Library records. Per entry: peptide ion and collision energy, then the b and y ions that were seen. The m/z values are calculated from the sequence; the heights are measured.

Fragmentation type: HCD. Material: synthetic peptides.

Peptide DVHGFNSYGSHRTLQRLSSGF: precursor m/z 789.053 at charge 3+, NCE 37
166.086 12 y1+
223.108 7 y2+
352.162 20 b3+
409.183 6 b4+
723.384 5 y13++
804.916 6 y14++
848.432 9 y15++
850.400 3 b15++
905.453 25 y16++
907.500 3 y8+
978.987 18 y17++
1007.498 100 y18++
1076.028 8 y19++

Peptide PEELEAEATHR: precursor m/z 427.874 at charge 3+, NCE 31
156.593 7 y2++
175.119 28 y1+
207.116 15 y3++
227.103 33 b2+
242.635 17 y4++
307.156 6 y5++
312.178 28 y2+
342.675 14 y6++
356.145 53 b3+
407.196 4 y7++
413.226 67 y3+
463.738 9 y8++
469.229 44 b4+
484.263 100 y4+
528.259 6 y9++
554.251 1 b10++
592.781 7 y10++
598.272 41 b5+
613.305 46 y5+
669.309 24 b6+
684.342 35 y6+
798.352 10 b7+
813.385 18 y7+
869.389 1 b8+
926.469 6 y8+

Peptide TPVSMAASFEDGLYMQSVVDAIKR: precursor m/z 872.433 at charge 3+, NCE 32
175.119 33 y1+
199.108 36 b2+
298.176 29 b3+
303.214 19 y2+
351.219 3 y6++
385.208 23 b4+
400.753 3 y7++
416.298 10 y3+
444.269 6 y8++
487.335 62 y4+
508.298 7 y9++
516.249 10 b5+
573.819 10 y10++
587.286 19 b6+
602.362 40 y5+
655.350 18 y11++
658.323 18 b7+
701.430 63 y6+
711.892 3 y12++
740.403 10 y13++
745.355 10 b8+
797.917 7 y14++
800.499 37 y7+
862.438 4 y15++
887.531 100 y8+
892.423 9 b9+
935.972 8 y16++
979.488 14 y17++
1015.007 14 y18++
1015.589 73 y9+
1021.466 6 b10+
1050.525 20 y19++
1116.045 8 y20++
1136.493 4 b11+
1146.630 79 y10+
1159.561 21 y21++
1193.514 33 b12+
1209.096 6 y22++
1257.622 2 y23++
1306.598 15 b13+
1309.693 53 y11+
1422.777 5 y12+
1469.662 3 b14+
1479.799 13 y13+
1594.826 9 y14+
1723.868 4 y15+

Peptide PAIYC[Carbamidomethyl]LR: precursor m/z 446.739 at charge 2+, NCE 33
169.097 90 b2+
175.119 19 y1+
282.181 12 b3+
288.203 6 y2+
306.152 2 y4++
362.694 1 y5++
445.245 2 b4+
448.234 20 y3+
611.297 78 y4+
724.381 90 y5+
795.418 100 y6+

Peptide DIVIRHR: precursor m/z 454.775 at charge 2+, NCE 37
175.119 100 y1+
229.118 43 b2+
312.178 13 y2+
340.719 10 y5++
397.261 37 y6++
597.372 16 b5+
734.431 7 b6+

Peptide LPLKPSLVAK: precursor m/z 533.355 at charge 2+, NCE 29
147.113 18 y1+
211.144 26 b2+
218.150 13 y2+
317.218 2 y3+
324.228 7 b3+
371.745 2 y7++
452.323 5 b4+
476.813 100 y9++
614.387 45 y6+
742.482 18 y7+
749.492 3 b7+
848.560 9 b8+
855.566 20 y8+
919.598 8 b9+
952.619 10 y9+

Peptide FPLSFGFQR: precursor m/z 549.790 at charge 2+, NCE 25
175.119 8 y1+
245.128 26 b2+
358.213 13 b3+
427.730 8 y7++
445.245 13 b4+
476.256 100 y8++
507.267 28 y4+
592.313 7 b5+
654.336 27 y5+
741.368 52 y6+
854.452 34 y7+
951.505 8 y8+

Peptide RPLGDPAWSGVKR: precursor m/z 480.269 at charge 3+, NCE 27
175.119 8 y1+
230.156 5 y4++
254.161 1 b2+
270.150 4 b5++
273.672 19 y5++
303.214 3 y2+
318.677 28 b6++
354.195 5 b7++
366.711 35 y6++
367.245 1 b3+
402.230 2 y7++
402.282 3 y3+
424.267 1 b4+
447.235 11 b8++
450.756 45 y8++
459.304 38 y4+
490.751 3 b9++
539.294 93 b5+
546.336 96 y5+
636.346 11 b6+
641.849 6 y12++
707.383 100 b7+
732.415 54 y6+
803.452 8 y7+
893.463 6 b8+
900.505 2 y8+
980.495 1 b9+
1037.516 1 b10+